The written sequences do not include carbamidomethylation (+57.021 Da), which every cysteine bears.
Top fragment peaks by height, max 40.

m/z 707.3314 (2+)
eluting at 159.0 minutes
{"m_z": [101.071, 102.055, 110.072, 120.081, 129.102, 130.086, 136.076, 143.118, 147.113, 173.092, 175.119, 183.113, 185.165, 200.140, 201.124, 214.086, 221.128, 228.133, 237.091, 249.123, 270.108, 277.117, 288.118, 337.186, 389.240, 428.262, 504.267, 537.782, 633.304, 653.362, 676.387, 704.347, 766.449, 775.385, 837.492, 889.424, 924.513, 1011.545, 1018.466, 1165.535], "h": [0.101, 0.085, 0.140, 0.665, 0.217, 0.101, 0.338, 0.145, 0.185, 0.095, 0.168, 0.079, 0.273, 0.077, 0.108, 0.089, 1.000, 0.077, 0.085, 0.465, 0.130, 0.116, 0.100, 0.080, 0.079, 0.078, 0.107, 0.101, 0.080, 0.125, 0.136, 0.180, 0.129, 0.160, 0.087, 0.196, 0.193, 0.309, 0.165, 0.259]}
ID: TFFENAAEDLEK, 0.99
Modified residues: none
Formula: C63H92N14O23
Intensity explained: 56%
Cleavages seen: 9 of 11
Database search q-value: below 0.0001
Stretches of unproven order: T1-F2, L10-E11
Ion assignments:
- 102.055: imm. E
- 120.081: imm. F
- 129.102: y(1)-H2O
- 130.086: y(1)-NH3
- 147.113: y(1)
- 221.128: a(2)
- 249.123: b(2)
- 277.117: int. FE
- 389.240: y(3)
- 504.267: y(4)
- 633.304: y(5)
- 704.347: y(6)
- 775.385: y(7)
- 889.424: y(8)
- 1018.466: y(9)
- 1165.535: y(10)
Likely co-fragmented peptide: EGTLSSALTYTLR (2+, m/z 706.38): y(1) 175.119, b(3) 288.118, y(5) 653.362, y(6) 766.449, y(8) 924.513, y(9) 1011.545

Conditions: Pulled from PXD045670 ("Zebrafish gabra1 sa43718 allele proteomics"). Sampled organism(s): Danio rerio. TCA precipitation, PreOmics iST tryptic digestion, C18 nanoLC (180 min gradient), Q Exactive Plus DDA top10 positive mode, label-free spectral counts. The sample: material: whole brain homogenate. The protease here was trypsin.